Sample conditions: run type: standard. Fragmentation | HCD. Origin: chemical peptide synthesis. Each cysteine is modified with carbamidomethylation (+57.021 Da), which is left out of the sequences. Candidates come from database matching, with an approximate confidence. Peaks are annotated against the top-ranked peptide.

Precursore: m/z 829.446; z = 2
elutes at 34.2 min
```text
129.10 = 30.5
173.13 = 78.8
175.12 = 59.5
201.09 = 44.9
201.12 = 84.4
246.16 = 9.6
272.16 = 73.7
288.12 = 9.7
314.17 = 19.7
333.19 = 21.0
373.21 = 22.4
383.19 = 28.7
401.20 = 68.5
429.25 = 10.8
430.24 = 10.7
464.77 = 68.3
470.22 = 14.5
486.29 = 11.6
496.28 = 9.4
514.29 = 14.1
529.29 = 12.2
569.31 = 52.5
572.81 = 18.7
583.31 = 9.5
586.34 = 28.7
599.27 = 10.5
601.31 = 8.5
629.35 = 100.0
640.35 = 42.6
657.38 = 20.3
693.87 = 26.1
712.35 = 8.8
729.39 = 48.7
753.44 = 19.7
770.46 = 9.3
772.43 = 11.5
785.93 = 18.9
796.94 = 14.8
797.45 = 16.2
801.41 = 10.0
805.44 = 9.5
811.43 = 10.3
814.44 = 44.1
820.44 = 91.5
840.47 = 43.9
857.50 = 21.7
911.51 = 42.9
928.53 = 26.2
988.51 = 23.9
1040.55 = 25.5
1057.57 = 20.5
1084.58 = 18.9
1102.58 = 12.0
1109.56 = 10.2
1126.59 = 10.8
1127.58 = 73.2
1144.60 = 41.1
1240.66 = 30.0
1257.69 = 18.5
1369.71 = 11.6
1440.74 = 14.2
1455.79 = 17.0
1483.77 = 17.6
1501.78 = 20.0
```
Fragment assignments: 175.12 -> y1, 246.16 -> y2, 333.19 -> y3, 586.34 -> y5, 657.38 -> y6, 770.46 -> y7, 857.50 -> y8, 429.25 -> y8++, 928.53 -> y9, 464.77 -> y9++, 1057.57 -> y10, 529.29 -> y10++, 1144.60 -> y11, 572.81 -> y11++, 1257.69 -> y12, 629.35 -> y12++, 693.87 -> y13++, 729.39 -> y14++, 785.93 -> y15++, 201.12 -> b2, 272.16 -> b3, 401.20 -> b4, 514.29 -> b5, 1483.77 -> b15, 569.31 -> y5-NH3, 640.35 -> y6-NH3, 753.44 -> y7-NH3, 840.47 -> y8-NH3, 911.51 -> y9-NH3, 1040.55 -> y10-NH3, 1126.59 -> y11-H2O, 1127.58 -> y11-NH3, 1240.66 -> y12-NH3, 1369.71 -> y13-NH3, 1440.74 -> y14-NH3, 383.19 -> b4-H2O, 496.28 -> b5-H2O, 583.31 -> b6-H2O, 712.35 -> b7-H2O, 173.13 -> a2, 373.21 -> a4, 486.29 -> a5, 1455.79 -> a15, 820.44 -> parent-H2O++, 201.09 -> int. AE, 288.12 -> int. SEA, 314.17 -> int. LAE
Proposed peptides:
- SLAELSEASLAPRSAR (very strong)
Elemental formula: C69H120N22O25 | Intensity explained: 85% | Backbone bonds with an ion: 14 of 15